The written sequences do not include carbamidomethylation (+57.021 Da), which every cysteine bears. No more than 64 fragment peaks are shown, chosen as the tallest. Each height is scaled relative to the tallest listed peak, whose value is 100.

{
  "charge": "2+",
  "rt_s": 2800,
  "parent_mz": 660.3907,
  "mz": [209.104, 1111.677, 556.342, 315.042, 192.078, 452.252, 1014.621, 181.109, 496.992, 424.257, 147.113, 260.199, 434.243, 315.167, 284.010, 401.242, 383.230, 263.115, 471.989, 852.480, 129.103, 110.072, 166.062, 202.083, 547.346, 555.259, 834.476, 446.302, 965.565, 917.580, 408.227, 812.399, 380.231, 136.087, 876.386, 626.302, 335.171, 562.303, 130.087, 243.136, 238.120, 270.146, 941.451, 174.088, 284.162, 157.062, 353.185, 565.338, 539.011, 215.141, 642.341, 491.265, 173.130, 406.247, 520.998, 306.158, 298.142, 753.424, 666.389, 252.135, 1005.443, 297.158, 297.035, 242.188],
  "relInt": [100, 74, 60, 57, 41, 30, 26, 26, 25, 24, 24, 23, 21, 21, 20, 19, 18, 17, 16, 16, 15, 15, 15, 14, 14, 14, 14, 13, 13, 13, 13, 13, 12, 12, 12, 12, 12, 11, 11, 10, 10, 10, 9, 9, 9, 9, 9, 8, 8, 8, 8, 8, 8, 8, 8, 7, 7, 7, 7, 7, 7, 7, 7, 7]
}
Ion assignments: [(147.113, "y1 +K"), (260.199, "y2 +I"), (446.302, "y4 +SV"), (547.346, "y5 +T"), (1014.621, "y10"), (1111.677, "y11 +P"), (556.342, "y11++"), (209.104, "b2 +AH"), (306.158, "b3 +P"), (129.103, "y1-H2O"), (130.087, "y1-NH3"), (242.188, "y2-H2O"), (642.341, "b7-H2O"), (181.109, "a2"), (252.135, "internal PPG"), (353.185, "internal PPGT"), (401.242, "internal VITS"), (452.252, "internal PPGTV"), (565.338, "internal PPGTVI"), (110.072, "imm(H)")]
Matches:
  AHPPGTVITSVIK	99%
Mods: none | Share of listed intensity explained: 45% | Cleavages seen: 6 of 12 | Taxon: Homo sapiens | Residues the ladder does not order: A1-H2, P4-I8, S10-V11

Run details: Sample source (organism): Homo sapiens. Precursor fragmentation: HCD.